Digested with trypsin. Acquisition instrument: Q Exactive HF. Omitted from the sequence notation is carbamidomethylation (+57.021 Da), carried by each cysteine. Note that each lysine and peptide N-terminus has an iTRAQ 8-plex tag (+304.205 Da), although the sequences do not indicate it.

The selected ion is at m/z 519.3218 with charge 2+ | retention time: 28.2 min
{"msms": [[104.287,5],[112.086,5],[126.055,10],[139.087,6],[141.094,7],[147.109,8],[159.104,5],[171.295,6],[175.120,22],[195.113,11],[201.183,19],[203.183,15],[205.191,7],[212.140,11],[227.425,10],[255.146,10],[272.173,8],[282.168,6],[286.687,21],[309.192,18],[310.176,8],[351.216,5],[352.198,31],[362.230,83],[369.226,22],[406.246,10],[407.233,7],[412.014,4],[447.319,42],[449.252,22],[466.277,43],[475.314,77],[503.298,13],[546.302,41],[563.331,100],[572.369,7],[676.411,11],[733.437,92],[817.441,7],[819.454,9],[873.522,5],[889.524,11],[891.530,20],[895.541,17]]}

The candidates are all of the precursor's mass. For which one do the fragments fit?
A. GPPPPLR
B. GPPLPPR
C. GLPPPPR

The peptide is GLPPPPR (C).

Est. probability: 99%
Identified fragments:
112.086	imm(R-NH3)
175.120	y1
195.113	PP internal
255.146	y2-NH3
272.173	y2
282.168	y5^2
351.216	y3-H2O
352.198	y3-NH3
362.230	b1
369.226	y3
447.319	a2
449.252	y4-NH3
466.277	y4
475.314	b2
546.302	y5-NH3
563.331	y5
572.369	b3
676.411	y6